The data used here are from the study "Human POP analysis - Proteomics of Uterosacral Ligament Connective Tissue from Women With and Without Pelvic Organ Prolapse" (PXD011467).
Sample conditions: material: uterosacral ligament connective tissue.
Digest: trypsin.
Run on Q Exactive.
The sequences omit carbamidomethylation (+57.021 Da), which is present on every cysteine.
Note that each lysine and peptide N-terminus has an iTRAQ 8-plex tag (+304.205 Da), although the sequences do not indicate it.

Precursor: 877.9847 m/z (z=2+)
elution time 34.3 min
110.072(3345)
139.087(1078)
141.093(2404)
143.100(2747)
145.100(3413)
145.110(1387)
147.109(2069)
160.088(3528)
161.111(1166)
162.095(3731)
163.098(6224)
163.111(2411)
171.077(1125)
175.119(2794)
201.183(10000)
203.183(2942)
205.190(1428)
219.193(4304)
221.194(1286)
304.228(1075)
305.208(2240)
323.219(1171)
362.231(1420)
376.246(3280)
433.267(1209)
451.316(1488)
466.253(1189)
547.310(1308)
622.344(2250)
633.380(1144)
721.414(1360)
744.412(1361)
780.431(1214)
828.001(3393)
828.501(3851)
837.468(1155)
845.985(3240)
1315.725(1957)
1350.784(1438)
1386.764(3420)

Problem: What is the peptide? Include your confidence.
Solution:
1. AGNNM[Oxidation]LLVGVHGPR [confident, 99%]

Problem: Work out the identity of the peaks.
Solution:
m/z 110.072: imm(H)
m/z 376.246: b(1)
m/z 845.985: p-CH4SO++
m/z 175.119: y(1)
m/z 622.344: y(6)
m/z 1315.725: y(13)-CH4SO
m/z 721.414: y(7)
m/z 547.310: b(3)
m/z 433.267: b(2)
m/z 466.253: y(4)

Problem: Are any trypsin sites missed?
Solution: Missed sites: 0.